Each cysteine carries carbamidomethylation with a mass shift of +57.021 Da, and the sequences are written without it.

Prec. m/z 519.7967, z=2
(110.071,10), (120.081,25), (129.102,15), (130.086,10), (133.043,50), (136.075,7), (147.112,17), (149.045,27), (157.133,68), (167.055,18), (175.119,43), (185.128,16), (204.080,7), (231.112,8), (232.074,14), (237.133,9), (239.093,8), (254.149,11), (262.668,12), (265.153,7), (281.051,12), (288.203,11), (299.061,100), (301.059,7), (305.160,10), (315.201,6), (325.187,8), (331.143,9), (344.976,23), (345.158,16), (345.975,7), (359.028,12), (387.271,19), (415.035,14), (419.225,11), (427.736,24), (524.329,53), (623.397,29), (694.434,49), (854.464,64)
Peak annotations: 110.071 immonium H; 133.043 immonium C(cam); 157.133 a2; 175.119 y1; 185.128 b2; 204.080 CA-CO internal; 232.074 CA internal; 237.133 VH internal; 262.668 y4++; 288.203 y2; 331.143 CAV internal; 345.158 b3; 387.271 y3; 419.225 y7-NH3++; 427.736 y7++; 524.329 y4; 623.397 y5; 694.434 y6; 854.464 y7
Matches:
1. ALCAVHVIR, probability 0.99
PTMs: only the fixed ones
Elemental formula: C45H79N15O11S
Calculated monoisotopic mass: 1037.5804 Da
Mass error: -1.5 ppm
Matched intensity: 59%
Cleavages seen: 7 of 8

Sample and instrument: Organism of origin: Homo sapiens. Sample details: run type: fraction series; strain: MHCC97H; material: cells; health: hepatocellular carcinoma; method: Q Exactive, data-dependent LC-MS/MS. For these spectra the fragmentation method was HCD.